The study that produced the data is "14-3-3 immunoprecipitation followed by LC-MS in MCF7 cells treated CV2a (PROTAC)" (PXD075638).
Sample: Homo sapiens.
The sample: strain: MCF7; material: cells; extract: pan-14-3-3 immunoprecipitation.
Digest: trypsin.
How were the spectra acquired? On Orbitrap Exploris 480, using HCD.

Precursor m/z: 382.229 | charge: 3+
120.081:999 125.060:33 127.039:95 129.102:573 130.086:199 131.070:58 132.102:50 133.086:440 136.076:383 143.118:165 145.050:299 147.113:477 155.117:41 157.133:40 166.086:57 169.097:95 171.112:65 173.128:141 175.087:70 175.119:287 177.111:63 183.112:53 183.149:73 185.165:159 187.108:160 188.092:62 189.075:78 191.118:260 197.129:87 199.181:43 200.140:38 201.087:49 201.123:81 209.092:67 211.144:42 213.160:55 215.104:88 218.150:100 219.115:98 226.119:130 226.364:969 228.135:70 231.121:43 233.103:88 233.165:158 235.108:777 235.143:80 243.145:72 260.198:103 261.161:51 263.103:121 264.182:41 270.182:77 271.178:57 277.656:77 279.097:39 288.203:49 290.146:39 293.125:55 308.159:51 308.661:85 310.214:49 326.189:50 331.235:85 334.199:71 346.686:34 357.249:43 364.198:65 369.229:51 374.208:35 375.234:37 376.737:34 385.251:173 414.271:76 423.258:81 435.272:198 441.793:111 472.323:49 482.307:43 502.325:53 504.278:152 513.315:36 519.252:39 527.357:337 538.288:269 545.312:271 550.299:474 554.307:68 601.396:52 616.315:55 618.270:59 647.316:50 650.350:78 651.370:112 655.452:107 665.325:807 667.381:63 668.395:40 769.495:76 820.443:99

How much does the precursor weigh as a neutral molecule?
That works out to 1143.665 Da: (m/z − 1.00728) × 3.

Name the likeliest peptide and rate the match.
#1 DFINKPVLAK [99%]

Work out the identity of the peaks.
147.113: y1, 218.150: y2, 331.235: y3, 527.357: y5, 264.182: y5++, 655.452: y6, 769.495: y7, 385.251: y7++, 441.793: y8++, 263.103: b2, 129.102: y1-H2O, 130.086: y1-NH3, 200.140: y2-H2O, 201.123: y2-NH3, 376.737: y7-NH3++, 235.108: a2, 310.214: internal-PVL, 120.081: F immonium

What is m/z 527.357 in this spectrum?
The m/z 527.357 peak is y5, meaning the last 5 residues (PVLAK), charge 1+.

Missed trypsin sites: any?
There are none.

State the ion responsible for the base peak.
m/z 120.081 is assigned as F immonium, that is, the immonium ion of phenylalanine.

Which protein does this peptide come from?
Phospholipase D1 (PLD1, Q13393), residues 1018 to 1027.